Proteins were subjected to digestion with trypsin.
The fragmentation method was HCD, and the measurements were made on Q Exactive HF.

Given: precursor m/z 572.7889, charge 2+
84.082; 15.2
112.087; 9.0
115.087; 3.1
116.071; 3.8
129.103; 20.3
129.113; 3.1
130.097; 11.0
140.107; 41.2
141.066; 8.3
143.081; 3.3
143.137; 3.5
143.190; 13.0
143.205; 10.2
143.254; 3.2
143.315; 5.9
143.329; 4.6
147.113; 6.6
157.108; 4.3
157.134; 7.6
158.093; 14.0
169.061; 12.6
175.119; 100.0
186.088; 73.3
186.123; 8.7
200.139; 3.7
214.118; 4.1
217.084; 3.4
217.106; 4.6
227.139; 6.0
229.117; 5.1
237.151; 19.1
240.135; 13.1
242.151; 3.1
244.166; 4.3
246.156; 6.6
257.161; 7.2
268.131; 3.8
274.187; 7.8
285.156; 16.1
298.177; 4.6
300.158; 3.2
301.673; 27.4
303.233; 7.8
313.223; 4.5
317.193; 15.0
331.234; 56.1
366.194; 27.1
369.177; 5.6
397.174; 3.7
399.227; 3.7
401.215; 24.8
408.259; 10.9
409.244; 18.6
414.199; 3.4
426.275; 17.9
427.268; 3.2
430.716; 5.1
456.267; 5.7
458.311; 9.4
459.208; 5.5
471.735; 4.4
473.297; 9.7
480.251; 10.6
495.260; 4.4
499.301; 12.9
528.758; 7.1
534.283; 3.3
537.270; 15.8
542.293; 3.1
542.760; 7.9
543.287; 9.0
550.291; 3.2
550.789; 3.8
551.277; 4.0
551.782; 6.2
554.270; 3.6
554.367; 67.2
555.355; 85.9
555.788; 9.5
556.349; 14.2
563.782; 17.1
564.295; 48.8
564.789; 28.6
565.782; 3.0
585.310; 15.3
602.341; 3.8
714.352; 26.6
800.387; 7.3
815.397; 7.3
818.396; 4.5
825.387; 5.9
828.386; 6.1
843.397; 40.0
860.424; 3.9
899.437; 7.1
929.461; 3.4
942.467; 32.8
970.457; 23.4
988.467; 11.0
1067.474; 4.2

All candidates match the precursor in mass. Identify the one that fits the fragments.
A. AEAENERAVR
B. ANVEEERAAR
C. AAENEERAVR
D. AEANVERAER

Option: B; peptide: ANVEEERAAR. The number of matched b and y ions is 4 for A, 16 for B, 5 for C and 3 for D.

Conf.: 99%
Ions assigned: {"y1": 175.119, "b2": 186.088, "y7-NH3": 843.397, "y8-NH3": 942.467, "y5++": 301.673, "y6++": 366.194, "y6-NH3": 714.352, "b9": 970.457, "precursor-H2O++": 563.782, "b3": 285.156, "y9++": 537.270, "y5-NH3": 585.310, "y3": 317.193, "a2": 158.093, "b2-NH3": 169.061, "y8++": 480.251, "y4": 473.297, "imm. R-NH3": 112.087, "int. NV-CO": 186.123, "a7": 800.387, "a3": 257.161, "y9-NH3++": 528.758, "y2": 246.156, "b7": 828.386, "y4-NH3": 456.267, "y7++": 430.716, "int. VE": 229.117, "y8-NH3++": 471.735, "y1-H2O": 157.108, "int. NV": 214.118, "y7": 860.424, "b3-NH3": 268.131, "y5": 602.341, "b4-NH3": 397.174, "b4": 414.199, "int. AA": 143.081, "imm. R": 129.113, "int. AA-CO": 115.087}